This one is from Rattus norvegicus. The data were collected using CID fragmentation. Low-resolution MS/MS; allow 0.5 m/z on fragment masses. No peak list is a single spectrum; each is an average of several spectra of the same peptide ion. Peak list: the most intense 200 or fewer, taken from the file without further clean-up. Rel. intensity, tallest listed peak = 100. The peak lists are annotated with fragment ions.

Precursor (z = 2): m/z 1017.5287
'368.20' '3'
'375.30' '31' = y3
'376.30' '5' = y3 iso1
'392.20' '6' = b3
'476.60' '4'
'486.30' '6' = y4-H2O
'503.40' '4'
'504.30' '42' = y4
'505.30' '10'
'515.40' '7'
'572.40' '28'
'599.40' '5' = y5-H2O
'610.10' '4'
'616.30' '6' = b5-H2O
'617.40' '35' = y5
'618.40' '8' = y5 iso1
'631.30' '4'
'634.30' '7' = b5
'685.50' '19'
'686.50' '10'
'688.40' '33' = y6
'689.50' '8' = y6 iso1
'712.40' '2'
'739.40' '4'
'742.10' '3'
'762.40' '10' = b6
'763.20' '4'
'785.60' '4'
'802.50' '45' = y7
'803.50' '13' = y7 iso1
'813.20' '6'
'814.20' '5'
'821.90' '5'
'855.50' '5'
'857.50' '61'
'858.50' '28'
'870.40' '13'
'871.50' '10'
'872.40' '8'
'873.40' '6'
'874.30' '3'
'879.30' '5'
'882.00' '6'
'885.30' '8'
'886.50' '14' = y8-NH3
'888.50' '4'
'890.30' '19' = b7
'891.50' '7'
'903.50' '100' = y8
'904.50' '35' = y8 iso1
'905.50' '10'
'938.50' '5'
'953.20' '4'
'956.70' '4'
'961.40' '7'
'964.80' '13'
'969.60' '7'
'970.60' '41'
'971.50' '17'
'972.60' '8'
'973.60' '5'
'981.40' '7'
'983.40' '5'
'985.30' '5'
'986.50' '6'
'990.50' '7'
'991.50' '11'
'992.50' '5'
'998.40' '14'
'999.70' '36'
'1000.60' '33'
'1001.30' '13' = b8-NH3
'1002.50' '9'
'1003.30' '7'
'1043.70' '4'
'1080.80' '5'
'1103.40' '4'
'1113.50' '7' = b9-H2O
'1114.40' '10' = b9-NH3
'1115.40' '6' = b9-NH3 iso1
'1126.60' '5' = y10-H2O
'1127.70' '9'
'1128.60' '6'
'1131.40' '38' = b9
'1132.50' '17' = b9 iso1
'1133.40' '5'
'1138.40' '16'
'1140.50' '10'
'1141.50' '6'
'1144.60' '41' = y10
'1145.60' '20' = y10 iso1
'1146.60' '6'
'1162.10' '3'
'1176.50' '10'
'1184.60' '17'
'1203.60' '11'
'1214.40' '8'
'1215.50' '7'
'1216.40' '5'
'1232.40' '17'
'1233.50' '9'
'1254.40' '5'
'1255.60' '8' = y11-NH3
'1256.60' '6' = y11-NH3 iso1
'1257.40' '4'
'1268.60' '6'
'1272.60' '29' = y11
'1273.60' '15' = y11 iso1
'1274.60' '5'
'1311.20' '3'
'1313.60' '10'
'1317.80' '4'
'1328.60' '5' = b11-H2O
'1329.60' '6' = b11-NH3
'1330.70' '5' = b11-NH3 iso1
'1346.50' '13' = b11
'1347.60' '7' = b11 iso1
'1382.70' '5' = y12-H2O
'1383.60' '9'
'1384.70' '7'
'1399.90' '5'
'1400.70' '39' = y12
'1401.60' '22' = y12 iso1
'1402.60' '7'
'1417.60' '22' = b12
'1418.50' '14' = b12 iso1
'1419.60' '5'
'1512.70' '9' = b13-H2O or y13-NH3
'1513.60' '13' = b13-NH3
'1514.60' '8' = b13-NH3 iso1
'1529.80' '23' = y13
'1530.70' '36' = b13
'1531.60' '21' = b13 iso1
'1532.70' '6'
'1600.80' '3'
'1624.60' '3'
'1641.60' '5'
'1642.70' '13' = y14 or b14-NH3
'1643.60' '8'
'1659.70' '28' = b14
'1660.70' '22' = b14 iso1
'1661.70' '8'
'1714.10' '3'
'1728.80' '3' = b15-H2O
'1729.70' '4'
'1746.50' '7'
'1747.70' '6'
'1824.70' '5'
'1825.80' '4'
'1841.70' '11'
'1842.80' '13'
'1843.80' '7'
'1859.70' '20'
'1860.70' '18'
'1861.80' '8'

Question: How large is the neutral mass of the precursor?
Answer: Multiplying (m/z − 1.00728) by 2 gives a neutral mass of 2033.043 Da.

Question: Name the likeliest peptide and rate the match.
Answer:
- LYDIEQQQITNALESIR, very high

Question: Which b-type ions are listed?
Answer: b3, b5, b6, b7, b9, b11, b12, b13 and b14.